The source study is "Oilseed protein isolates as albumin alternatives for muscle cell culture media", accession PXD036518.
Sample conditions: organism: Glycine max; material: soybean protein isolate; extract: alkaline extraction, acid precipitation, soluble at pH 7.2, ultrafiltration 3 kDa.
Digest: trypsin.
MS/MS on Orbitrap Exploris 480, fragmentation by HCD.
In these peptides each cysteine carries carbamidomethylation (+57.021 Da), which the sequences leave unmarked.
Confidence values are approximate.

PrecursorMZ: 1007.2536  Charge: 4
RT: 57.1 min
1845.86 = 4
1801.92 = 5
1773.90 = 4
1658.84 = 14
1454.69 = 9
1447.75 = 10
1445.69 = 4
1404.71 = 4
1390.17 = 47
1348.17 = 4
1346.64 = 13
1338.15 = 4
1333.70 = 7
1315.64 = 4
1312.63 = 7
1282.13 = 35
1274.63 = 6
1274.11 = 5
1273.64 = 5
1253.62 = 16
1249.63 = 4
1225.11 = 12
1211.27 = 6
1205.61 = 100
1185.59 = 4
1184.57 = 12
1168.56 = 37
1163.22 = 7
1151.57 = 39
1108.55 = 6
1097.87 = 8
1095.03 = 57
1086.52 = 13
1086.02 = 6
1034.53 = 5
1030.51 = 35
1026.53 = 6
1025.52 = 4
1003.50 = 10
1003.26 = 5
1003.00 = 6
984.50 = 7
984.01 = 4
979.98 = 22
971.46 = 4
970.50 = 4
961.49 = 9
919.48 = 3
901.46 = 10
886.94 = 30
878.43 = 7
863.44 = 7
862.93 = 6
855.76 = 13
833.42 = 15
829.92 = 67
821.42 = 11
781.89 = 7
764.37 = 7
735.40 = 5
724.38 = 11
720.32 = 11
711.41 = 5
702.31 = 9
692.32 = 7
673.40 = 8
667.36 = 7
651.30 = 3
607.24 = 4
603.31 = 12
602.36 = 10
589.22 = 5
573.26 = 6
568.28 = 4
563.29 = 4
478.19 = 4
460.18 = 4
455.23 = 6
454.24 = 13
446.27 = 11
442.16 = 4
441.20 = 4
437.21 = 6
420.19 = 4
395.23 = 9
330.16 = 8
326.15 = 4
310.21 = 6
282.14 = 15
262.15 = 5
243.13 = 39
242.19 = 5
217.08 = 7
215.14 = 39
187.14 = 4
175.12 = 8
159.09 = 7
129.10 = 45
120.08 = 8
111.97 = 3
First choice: LN[Ammonia-loss]ALKPDNRIESEGGFIETWNPNNKPFQCAGVALSR (moderate, 70%)
Annotated peaks: F immonium 120.08, W immonium 159.09, y1 175.12, internal IE-28 215.14, internal ES 217.08, internal LK 242.19, internal IE 243.13, y2 262.15, b3 282.14, internal NPN 326.15, internal IES 330.16, b4 395.23, y4 446.27, internal PNNK 454.24, internal KPDN 455.23, y6 602.36, y11^2+ 603.31, y12^2+ 667.36, y7 673.40, y13^2+ 724.38, b7 735.40, y15-17^2+ 821.42, y15^2+ 829.92, y8 833.42, b16^2+ 862.93, b16^2+ iso1 863.44, y16-17^2+ 878.43, y16^2+ 886.94, b17^2+ 919.48, y9 961.49, y17^2+ 979.98, p-17^4+ 1003.00, p-17^4+ iso1 1003.26, p-17^4+ iso2 1003.50, b19-18^2+ 1025.52, y18^2+ 1030.51, b19^2+ 1034.53, y19-18^2+ 1086.02, y19-17^2+ 1086.52, y19^2+ 1095.03, y29^3+ 1097.87, y10 1108.55, y20^2+ 1151.57, y31^3+ 1168.56, b21^2+ 1184.57, y11 1205.61, y32^3+ 1211.27, y21^2+ 1225.11, y22^2+ 1253.62, y23^2+ 1282.13, y12 1333.70, b24-18^2+ 1338.15, y24^2+ 1346.64, y25^2+ 1390.17, y26-18^2+ 1445.69, y13 1447.75, y26^2+ 1454.69, y15 1658.84